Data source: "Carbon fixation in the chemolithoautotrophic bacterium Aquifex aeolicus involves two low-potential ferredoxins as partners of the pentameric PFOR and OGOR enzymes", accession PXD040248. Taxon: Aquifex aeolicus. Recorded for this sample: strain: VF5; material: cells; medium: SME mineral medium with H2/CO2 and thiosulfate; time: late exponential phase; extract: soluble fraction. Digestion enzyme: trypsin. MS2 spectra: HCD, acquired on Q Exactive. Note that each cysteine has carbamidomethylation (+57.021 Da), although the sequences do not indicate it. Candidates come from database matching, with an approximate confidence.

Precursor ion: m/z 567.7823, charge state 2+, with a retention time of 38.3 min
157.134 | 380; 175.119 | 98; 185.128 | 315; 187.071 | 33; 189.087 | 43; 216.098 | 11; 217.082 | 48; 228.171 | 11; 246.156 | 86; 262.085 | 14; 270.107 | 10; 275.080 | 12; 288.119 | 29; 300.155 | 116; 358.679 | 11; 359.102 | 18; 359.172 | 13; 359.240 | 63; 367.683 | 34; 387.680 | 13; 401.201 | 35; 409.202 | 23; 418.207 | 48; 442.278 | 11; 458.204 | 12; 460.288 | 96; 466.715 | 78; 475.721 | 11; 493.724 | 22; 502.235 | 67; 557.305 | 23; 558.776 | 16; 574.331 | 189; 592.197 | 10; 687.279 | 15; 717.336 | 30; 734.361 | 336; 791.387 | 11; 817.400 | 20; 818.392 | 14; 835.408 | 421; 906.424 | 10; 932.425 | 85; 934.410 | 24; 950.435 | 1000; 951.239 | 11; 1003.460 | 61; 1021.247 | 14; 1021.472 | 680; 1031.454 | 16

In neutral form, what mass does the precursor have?
It comes to 1133.550 Da, via (m/z − 1.00728) × 2.

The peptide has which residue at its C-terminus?
R (arginine).

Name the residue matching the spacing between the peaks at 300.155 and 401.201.
Taking the difference yields 101.046, in agreement with threonine (T), residue mass 101.048.

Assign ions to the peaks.
y1 +R 175.119
y2 +A 246.156
y3 +L 359.240
y4 +T 460.288
y5 +N 574.331
y6 +C 734.361
y6++ 367.683
y7 +T 835.408
y7++ 418.207
y8 +D 950.435
y8++ 475.721
y9 +A 1021.472
b2 +IA 185.128
b3 +D 300.155
b4 +T 401.201
y4-H2O 442.278
y5-NH3 557.305
y6-NH3 717.336
y6-H2O++ 358.679
y6-NH3++ 359.172
y7-H2O 817.400
y7-H2O++ 409.202
y8-H2O 932.425
y8-H2O++ 466.715
y9-H2O 1003.460
y9-H2O++ 502.235
a2 157.134
precursor-H2O++ 558.776
int AD 187.071
int DT-CO 189.087
int NT 216.098
int DT 217.082
int TC 262.085
int ADT-H2O 270.107
int CN 275.080
int ADT 288.119

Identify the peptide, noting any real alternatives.
IADTCNTLAR
Confidence in the match: 0.99

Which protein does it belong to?
Uncharacterized protein aq_1776 (aq_1776, O67652), residues 91 to 100.

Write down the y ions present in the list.
y1, y2, y3, y4, y5, y6, y7, y8 and y9.